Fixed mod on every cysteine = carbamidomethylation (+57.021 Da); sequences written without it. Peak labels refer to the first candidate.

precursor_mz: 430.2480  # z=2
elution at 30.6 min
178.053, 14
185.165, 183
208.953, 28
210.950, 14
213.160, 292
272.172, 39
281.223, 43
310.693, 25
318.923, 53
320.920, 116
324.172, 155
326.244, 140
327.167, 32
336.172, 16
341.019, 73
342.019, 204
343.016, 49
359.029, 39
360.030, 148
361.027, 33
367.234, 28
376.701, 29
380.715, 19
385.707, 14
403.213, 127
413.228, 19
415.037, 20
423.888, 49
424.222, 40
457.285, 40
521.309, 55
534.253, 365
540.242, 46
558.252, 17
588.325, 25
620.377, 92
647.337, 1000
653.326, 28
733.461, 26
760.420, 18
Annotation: 272.17 y2 | 403.21 y3 | 534.25 y4 | 647.34 y5 | 324.17 y5++ | 760.42 y6 | 380.72 y6++ | 213.16 b2 | 326.24 b3 | 457.29 b4 | 588.33 b5 | 185.17 a2
Best hit: VLIMMPR, near certain, 99%
Mods: none
Precursor mass error: -0.6 ppm
Precursor neutral mass: 858.481 Da
Order not shown by the fragments: P6-R7

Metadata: Organism of origin: Staphylococcus aureus. Experimental condition: strain: USA300 JE2; material: cells; medium: tryptic soy agar with 100 mM MgCl2; time: 24 h growth; extract: streptavidin enrichment of probe-labelled proteins. Proteolysis: trypsin. Fragment spectra were generated by CID and measured on LTQ Orbitrap.